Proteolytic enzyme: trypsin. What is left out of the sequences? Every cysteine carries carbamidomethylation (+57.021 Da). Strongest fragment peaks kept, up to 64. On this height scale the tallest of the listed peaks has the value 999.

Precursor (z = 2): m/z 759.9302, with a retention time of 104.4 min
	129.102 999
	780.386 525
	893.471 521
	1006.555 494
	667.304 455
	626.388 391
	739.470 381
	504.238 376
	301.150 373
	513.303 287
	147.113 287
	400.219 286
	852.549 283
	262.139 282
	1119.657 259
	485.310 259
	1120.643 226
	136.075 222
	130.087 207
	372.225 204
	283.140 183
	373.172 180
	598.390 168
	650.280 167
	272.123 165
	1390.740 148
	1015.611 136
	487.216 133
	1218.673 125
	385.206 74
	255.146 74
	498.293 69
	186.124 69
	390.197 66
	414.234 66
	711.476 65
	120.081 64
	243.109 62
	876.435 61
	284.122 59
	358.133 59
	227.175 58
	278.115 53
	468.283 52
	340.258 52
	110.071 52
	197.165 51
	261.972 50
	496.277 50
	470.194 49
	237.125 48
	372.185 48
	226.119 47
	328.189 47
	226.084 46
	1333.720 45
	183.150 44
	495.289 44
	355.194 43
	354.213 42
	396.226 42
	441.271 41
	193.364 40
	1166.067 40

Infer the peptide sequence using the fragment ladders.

In neutral form, the 2+ precursor at m/z 759.9302 has a mass of 1517.846 Da.

The y-ion series, read from the C-terminus, with a start of 19.018 (water plus a proton):
y1 147.113: +128.095 = K
y2 262.139: +115.026 = D
y3 390.197: +128.058 = Q
y4 504.238: +114.041 = N
y5 667.304: +163.066 = Y
y6 780.386: +113.082 = L/I
y7 893.471: +113.085 = L/I
y8 1006.555: +113.084 = L/I
y(n) 1333.720: +327.165 = an unread stretch
y(n) 1390.740: +57.020 = G
Subtract the last y ion from the whole peptide (MH+): 128.11 = K

b ladder (N-terminus first), start = proton (1.007):
b2 186.124: +185.117 = a gap consistent with G + K
b3 301.150: +115.026 = D
b4 400.219: +99.069 = V
b5 513.303: +113.084 = L/I
b6 626.388: +113.085 = L/I
b7 739.470: +113.082 = L/I
b8 852.549: +113.079 = L/I
b9 1015.611: +163.062 = Y

We match the spectrum to KGDVLLLLYNQDK, calculated mass 1517.845 Da. These steps cannot tell L from I.

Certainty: 99%
Assignments: 147.113 is y1 | 262.139 is y2 | 390.197 is y3 | 504.238 is y4 | 667.304 is y5 | 780.386 is y6 | 893.471 is y7 | 1006.555 is y8 | 1333.720 is y11 | 1390.740 is y12 | 186.124 is b2 | 301.150 is b3 | 400.219 is b4 | 513.303 is b5 | 626.388 is b6 | 739.470 is b7 | 852.549 is b8 | 1015.611 is b9 | 129.102 is y1-H2O | 130.087 is y1-NH3 | 372.185 is y3-H2O | 373.172 is y3-NH3 | 487.216 is y4-NH3 | 650.280 is y5-NH3 | 876.435 is y7-NH3 | 283.140 is b3-H2O | 284.122 is b3-NH3 | 495.289 is b5-H2O | 496.277 is b5-NH3 | 372.225 is a4 | 485.310 is a5 | 598.390 is a6 | 711.476 is a7 | 227.175 is int(LL) | 243.109 is int(NQ) | 272.123 is int(GDV) | 278.115 is int(YN) | 328.189 is int(DVL) | 340.258 is int(LLL) | 358.133 is int(NQD) | 385.206 is int(GDVL) | 441.271 is int(DVLL) | 136.075 is imm. Y